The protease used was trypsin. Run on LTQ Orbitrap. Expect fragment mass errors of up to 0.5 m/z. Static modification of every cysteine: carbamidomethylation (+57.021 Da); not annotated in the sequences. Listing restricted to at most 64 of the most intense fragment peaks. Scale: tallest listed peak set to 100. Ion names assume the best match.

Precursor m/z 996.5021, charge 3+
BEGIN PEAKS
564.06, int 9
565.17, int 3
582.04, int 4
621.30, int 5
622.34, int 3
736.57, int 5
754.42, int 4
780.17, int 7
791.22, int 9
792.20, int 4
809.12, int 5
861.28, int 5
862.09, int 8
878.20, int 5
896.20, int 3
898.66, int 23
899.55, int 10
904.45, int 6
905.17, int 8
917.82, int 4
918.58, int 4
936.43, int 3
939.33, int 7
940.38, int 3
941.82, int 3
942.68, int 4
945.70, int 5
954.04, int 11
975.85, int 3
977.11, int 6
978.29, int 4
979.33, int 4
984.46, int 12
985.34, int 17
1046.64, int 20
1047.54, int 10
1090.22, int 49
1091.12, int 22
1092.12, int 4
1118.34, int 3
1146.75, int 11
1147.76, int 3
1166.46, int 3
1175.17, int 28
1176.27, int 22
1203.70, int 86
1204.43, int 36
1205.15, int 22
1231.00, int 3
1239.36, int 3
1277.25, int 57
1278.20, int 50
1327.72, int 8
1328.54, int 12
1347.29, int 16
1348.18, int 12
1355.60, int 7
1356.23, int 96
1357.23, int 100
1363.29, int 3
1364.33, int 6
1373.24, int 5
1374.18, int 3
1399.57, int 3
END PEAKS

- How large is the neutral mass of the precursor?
  The calculation (m/z − 1.00728) × 3 returns 2986.484 Da.

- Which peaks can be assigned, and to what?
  {"1356.23": "y26^2", "1203.70": "y23^2", "1277.25": "y24^2", "1090.22": "y20^2", "1175.17": "b22^2 or y22^2", "1046.64": "y19^2", "1347.29": "y26-H2O^2", "1146.75": "y21^2", "1327.72": "y25^2", "780.17": "y14^2"}

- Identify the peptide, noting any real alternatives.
  YIGTFGGLSVSALYSFNRDGNEQPGLPK
Estimated probability: 99%
Alternative assignments: none close